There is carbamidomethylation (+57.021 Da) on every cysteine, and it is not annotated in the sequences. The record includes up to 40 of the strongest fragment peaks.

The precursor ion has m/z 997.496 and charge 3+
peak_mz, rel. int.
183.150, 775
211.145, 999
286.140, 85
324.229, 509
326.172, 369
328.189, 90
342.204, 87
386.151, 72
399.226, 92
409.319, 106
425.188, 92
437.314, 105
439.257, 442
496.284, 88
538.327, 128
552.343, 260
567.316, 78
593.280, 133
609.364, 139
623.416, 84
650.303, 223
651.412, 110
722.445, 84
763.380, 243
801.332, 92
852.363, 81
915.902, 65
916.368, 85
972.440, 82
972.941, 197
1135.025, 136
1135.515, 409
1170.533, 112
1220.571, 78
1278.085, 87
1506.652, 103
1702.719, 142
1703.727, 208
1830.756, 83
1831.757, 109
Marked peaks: 425.188: y3 | 593.280: y5 | 650.303: y6 | 763.380: y7 | 916.368: y8 | 1702.719: y15 | 1830.756: y17 | 211.145: b2 | 324.229: b3 | 437.314: b4 | 552.343: b5 | 651.412: b6 | 722.445: b7 | 183.150: a2 | 409.319: a4 | 623.416: a6 | 286.140: internal-DVA | 326.172: internal-PLD | 328.189: internal-IDV | 342.204: internal-IID | 386.151: internal-GPAC | 399.226: internal-IDVA | 439.257: internal-PIID | 538.327: internal-PIIDV | 567.316: internal-PLDIGA | 609.364: internal-PIIDVA | 1703.727: y15 isotope | 1831.757: y17 isotope
First choice: LPIIDVAPLDIGAPDQEFGLDIGPACFV plus a potassium ion in place of a proton (+37.956 Da), site not determined (confidence 0.40)

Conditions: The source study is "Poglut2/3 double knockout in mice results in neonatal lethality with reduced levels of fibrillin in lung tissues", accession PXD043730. Organism: Mus musculus. The sample was digested using trypsin. Which instrument and fragmentation? Q Exactive and HCD.